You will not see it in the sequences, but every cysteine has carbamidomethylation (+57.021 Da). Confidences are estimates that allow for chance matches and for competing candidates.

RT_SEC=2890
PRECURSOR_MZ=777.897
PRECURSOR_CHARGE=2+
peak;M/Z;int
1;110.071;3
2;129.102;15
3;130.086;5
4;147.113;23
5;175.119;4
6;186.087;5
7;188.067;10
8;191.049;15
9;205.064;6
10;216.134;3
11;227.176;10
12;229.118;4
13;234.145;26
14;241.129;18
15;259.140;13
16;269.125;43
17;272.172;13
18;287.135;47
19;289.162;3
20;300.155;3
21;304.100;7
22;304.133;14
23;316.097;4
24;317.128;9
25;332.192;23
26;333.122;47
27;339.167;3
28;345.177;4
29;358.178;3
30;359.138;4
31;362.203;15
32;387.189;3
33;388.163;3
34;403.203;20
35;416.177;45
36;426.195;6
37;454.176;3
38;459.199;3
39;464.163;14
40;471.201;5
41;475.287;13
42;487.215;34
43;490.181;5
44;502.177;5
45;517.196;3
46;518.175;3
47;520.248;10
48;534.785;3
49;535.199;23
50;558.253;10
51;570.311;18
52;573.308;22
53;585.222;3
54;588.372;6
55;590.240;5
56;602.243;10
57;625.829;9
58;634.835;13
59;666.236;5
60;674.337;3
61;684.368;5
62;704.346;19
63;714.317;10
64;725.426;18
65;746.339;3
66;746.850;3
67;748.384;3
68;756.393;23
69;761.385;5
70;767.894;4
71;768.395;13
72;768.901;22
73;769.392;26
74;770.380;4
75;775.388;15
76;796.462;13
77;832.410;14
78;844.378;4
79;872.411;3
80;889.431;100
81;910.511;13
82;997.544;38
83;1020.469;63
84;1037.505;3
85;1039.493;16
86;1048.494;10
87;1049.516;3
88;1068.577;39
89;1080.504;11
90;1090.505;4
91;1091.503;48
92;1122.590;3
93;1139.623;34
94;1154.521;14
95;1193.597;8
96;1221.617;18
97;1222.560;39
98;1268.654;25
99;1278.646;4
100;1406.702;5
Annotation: 147.113: y1 +K; 234.145: y2 +S; 362.203: y3 +Q; 475.287: y4 +L; 588.372: y5 +L; 725.426: y6 +H; 796.462: y7 +A; 910.511: y8 +N; 997.544: y9 +S; 1068.577: y10 +A; 1139.623: y11 +A; 570.311: y11(2+); 1268.654: y12 +E; 634.835: y12(2+); 684.368: y13(2+) +V; 188.067: b2 +(+43.01)-GS; 287.135: b3 +V; 416.177: b4 +E; 487.215: b5 +A; 558.253: b6 +A; 1080.504: b11; 1193.597: b12 +L; 129.102: y1-H2O; 130.086: y1-NH3; 216.134: y2-H2O; 345.177: y3-NH3; 1122.590: y11-NH3; 625.829: y12-H2O(2+); 269.125: b3-H2O; 259.140: a3; 769.392: parent-NH3(2+); 186.087: int NA; 227.176: int LL; 229.118: int VE; 300.155: int VEA; 387.189: int SVEA; 110.071: imm. H
Putative IDs:
  (+43.01)-GSVEAASNAHLLQSK (prob. 99%)
PTMs: carbamylation on the N-terminus | Calculated monoisotopic mass: 1553.7798 Da | Matched intensity: 44% | Bonds covered: 13 of 14 | Protein match: Ras-responsive element-binding protein 1 (RREB1, Q92766) | Organism: Homo sapiens | Measured neutral mass: 1553.779 Da

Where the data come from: Organism(s): Homo sapiens. Sample conditions: strain: U2OS; treatment: hydroxyurea; time: 2 h; extract: His10-SUMO-2 conjugate purification (denaturing). Proteolysis was carried out with trypsin. The peptide ions were fragmented by HCD.